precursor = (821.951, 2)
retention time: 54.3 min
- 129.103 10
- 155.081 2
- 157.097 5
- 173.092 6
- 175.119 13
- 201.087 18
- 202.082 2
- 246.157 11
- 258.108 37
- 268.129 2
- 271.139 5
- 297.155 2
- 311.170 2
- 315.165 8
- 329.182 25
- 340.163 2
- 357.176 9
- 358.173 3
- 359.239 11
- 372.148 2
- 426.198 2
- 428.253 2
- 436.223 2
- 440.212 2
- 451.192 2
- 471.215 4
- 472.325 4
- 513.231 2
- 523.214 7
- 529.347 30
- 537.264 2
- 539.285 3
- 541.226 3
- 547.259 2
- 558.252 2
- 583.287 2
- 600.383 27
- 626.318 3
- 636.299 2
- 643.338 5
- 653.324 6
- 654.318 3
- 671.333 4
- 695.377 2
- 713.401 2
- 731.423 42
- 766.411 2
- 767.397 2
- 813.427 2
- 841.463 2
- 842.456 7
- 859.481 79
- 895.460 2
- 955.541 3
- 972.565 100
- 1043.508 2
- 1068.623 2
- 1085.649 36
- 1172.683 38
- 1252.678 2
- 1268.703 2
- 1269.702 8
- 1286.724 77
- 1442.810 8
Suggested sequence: AEGVNSLLQMAGLLAR (99%)
Elemental formula: C70H123N21O22S
Calculated monoisotopic mass: 1641.8872 Da
Share of listed intensity explained: 93%
Cleavages seen: 14 of 15
Order not fixed by the main ion series: A1-E2
Ion assignments: 972.565 -> y9; 859.481 -> y8; 1286.724 -> y12; 731.423 -> y7; 1172.683 -> y11; 258.108 -> b3; 1085.649 -> y10; 529.347 -> y5; 600.383 -> y6; 329.182 -> a4; 201.087 -> b2; 175.119 -> y1; 246.157 -> y2; 359.239 -> y3; 129.103 -> internal GV-CO; 357.176 -> b4; 1269.702 -> y12-NH3; 1442.810 -> y14; 315.165 -> internal NSL; 842.456 -> y8-NH3; 173.092 -> a2; 653.324 -> b7-H2O; 643.338 -> a7; 271.139 -> internal GVN; 157.097 -> internal GV; 472.325 -> y4; 671.333 -> b7; 471.215 -> b5; 358.173 -> internal GVNS; 541.226 -> b6-NH3; 955.541 -> y9-NH3; 558.252 -> b6; 297.155 -> internal NSL-H2O; 202.082 -> internal NS; 428.253 -> internal NSLL; 713.401 -> y14-NH3²⁺; 1068.623 -> y10-NH3; 767.397 -> b8-NH3; 766.411 -> b8-H2O; 1268.703 -> y12-H2O

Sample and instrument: The sample was obtained from Homo sapiens. Sample conditions: run type: fraction series; strain: Hep3B; material: cells; health: hepatocellular carcinoma; method: Q Exactive, data-dependent LC-MS/MS; fraction: fraction 20. The method of fragmentation was HCD.